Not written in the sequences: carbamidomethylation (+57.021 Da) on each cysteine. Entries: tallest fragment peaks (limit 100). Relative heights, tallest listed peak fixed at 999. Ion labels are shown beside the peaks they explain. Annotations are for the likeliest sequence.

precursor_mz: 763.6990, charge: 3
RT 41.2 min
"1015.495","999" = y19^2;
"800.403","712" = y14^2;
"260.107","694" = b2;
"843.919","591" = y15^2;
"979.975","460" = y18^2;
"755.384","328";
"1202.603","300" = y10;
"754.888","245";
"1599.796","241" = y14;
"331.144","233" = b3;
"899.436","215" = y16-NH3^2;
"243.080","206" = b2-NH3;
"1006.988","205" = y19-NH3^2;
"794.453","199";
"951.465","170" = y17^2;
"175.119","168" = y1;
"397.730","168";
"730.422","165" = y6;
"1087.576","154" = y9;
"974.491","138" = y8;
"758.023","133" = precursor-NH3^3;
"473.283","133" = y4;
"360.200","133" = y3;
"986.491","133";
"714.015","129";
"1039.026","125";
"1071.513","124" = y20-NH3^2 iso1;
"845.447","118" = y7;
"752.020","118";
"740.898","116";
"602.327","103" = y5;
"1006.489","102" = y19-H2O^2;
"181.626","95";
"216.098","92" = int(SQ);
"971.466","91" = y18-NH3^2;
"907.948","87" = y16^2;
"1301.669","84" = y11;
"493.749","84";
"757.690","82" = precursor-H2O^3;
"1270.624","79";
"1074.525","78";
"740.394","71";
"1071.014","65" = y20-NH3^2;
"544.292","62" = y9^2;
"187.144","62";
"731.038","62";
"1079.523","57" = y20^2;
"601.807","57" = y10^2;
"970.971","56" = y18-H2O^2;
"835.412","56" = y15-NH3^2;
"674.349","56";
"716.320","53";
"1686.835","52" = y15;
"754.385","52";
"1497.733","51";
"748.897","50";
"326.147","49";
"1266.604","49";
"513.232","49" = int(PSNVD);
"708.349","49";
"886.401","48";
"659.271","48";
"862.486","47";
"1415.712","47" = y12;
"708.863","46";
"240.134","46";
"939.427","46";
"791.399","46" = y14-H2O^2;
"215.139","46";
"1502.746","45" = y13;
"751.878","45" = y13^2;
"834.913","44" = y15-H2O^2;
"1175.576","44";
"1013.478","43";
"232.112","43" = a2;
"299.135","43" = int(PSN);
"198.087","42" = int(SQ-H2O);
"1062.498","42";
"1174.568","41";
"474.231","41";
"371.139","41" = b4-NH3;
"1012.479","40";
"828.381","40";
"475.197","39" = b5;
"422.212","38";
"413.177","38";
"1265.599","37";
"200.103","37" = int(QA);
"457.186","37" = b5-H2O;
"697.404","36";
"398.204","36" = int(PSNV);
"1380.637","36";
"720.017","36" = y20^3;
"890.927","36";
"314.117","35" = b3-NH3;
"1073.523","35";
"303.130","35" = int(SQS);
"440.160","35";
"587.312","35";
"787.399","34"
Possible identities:
  MQAGSQSPSNVDLEDKEIGQR: 99%
Explained intensity: 70%; Cleavages seen: 19 of 20; Order not shown by the fragments: G19-Q20

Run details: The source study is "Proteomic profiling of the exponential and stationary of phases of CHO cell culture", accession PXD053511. Sample source (organism): Cricetulus griseus. The sample: strain: CHO-K1GS (non-antibody producing); material: cell pellet; medium: CD FortiCHO with 4 mM L-glutamine; treatment: cycloheximide before harvest; dose: 100 µg/ml for 5 min; time: 96 h (exponential phase). The digesting enzyme was trypsin. Acquisition: HCD on Orbitrap Eclipse.